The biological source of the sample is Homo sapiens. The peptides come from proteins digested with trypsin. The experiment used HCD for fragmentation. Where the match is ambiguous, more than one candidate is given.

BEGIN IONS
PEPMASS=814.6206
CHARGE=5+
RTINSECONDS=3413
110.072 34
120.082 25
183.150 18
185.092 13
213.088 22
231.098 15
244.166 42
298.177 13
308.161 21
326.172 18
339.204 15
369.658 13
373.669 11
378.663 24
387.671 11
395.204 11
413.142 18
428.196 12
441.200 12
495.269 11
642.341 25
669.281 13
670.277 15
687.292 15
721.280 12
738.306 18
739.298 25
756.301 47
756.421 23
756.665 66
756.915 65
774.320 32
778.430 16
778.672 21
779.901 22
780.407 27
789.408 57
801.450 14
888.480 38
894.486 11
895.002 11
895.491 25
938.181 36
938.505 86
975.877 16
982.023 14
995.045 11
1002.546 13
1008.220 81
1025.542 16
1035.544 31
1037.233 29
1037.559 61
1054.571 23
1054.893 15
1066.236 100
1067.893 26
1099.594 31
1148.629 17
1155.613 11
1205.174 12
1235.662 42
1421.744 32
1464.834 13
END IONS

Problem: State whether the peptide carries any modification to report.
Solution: Nope.

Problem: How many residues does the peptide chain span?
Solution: 34 residues in total.

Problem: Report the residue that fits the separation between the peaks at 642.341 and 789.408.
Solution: Gap: 147.067 | Match: phenylalanine (F) | Residue mass: 147.068

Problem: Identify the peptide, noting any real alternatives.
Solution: ETIDNNSVSSPLQSLQQRTWLIHWSLFVFFNHPK - 99%

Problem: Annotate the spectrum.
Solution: 110.072 is immonium H; 120.082 is immonium F; 185.092 is internal-SP; 213.088 is b2-H2O; 231.098 is b2; 244.166 is y2; 298.177 is internal-SPL; 326.172 is b3-H2O; 339.204 is internal-PLQ; 395.204 is y6^2; 441.200 is b4-H2O; 495.269 is y4; 642.341 is y5; 669.281 is b6-H2O; 670.277 is b6-NH3; 687.292 is b6; 756.301 is b7-H2O; 774.320 is b7; 779.901 is y12^2; 780.407 is y12^2 isotope; 789.408 is y6; 888.480 is y7; 895.491 is y21^3; 938.181 is y22^3; 975.877 is y23^3; 1008.220 is y24^3; 1035.544 is y8; 1037.233 is y25^3; 1037.559 is y25^3 isotope; 1066.236 is y26^3; 1148.629 is y9; 1235.662 is y10; 1421.744 is y11

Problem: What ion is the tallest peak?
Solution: Peak at m/z 1066.236, assigned y26^3: the last 26 residues (SSPLQSLQQRTWLIHWSLFVFFNHPK), charge 3+.

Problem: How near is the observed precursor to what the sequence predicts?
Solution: +0.5 ppm, based on a calculated m/z of 814.6202.

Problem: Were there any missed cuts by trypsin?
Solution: Uncut after R18; total 1.

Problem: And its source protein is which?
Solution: Eukaryotic translation initiation factor 3 subunit E (EIF3E, P60228), residues 194 to 227.